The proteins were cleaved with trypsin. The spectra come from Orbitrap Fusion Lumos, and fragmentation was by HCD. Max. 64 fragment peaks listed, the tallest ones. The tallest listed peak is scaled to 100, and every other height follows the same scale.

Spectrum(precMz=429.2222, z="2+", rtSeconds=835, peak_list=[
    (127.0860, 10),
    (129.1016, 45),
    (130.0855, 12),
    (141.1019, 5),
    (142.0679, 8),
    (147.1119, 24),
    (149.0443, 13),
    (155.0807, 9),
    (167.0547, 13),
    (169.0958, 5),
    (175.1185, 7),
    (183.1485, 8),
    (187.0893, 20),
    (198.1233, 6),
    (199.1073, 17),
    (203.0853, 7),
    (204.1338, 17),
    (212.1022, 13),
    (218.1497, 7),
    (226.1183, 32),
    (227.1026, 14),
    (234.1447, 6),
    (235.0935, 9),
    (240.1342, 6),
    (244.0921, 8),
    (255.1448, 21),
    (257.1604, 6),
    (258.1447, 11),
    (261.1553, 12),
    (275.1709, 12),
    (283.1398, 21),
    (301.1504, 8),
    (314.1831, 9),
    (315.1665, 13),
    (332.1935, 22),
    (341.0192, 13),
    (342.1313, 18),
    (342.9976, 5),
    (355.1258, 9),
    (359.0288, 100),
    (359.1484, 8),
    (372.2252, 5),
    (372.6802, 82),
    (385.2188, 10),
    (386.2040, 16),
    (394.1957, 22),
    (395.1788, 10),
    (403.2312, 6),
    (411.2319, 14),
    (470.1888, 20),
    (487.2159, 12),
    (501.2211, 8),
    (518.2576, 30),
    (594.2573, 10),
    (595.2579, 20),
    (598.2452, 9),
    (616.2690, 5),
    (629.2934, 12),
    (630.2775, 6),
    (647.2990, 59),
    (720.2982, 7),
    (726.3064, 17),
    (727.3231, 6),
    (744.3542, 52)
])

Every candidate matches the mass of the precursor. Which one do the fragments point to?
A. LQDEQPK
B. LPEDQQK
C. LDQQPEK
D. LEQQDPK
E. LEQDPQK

B (LPEDQQK).

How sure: firm
What each peak is:
129.1016,y1-H2O+
130.0855,y1-NH3+
147.1119,y1+
183.1485,a2+
257.1604,y2-H2O+
258.1447,y2-NH3+
275.1709,y2+
342.1313,int(PED)
372.6802,y6++
385.2188,y3-H2O+
386.2040,y3-NH3+
403.2312,y3+
470.1888,int(PEDQ)
518.2576,y4+
598.2452,int(PEDQQ)
629.2934,y5-H2O+
630.2775,y5-NH3+
647.2990,y5+
727.3231,y6-NH3+
744.3542,y6+